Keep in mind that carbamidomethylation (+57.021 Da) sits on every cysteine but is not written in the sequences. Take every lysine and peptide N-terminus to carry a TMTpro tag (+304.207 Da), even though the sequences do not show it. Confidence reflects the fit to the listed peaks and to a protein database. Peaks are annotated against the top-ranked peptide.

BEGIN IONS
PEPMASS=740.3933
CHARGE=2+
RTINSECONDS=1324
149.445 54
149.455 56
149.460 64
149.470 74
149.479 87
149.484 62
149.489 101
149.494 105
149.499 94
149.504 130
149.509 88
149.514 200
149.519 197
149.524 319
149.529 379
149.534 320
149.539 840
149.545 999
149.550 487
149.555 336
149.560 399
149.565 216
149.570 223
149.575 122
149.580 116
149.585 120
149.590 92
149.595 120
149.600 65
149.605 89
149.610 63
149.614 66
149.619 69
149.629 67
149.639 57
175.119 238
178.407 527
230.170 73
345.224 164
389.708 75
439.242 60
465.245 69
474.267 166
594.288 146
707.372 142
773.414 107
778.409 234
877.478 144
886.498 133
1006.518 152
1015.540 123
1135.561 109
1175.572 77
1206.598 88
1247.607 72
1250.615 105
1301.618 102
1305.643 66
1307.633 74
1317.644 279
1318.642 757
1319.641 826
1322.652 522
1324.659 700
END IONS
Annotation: y1 = 175.119 | b4 = 778.409 | y4 = 474.267 | y3 = 345.224 | b6 = 1006.518 | b2 = 594.288 | b5 = 877.478 | b3 = 707.372 | y8 = 886.498 | y9 = 1015.540 | b7 = 1135.561 | y7 = 773.414 | b8 = 1206.598 | b1 = 465.245
Call: CEIAVEEAVR
Certainty: 0.99
Other contenders: none
Chemical formula: C56[13C]7H107N15[15N]2O21S
Calculated monoisotopic mass: 1478.7724 Da
Mass error: -0.2 ppm
Intensity explained: 15%
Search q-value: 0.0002
Source protein: Electron transfer flavoprotein subunit beta (ETFB, P38117)
Location: 42-51
Organism: Homo sapiens
Observed mass: 1478.772 Da

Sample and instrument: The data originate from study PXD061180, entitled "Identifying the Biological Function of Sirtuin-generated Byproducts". Source organism: Homo sapiens. Experimental condition: strain: HCT116; material: cell lysate; extract: soluble fraction after 48-58 °C heat gradient; multiplexed treatments: water control, O-acetyl-ADP-ribose, ADP-ribose, nicotinamide, NAD, AMP (1 mM each). enzyme=trypsin. Note that the data were acquired on Orbitrap Fusion Lumos with HCD fragmentation.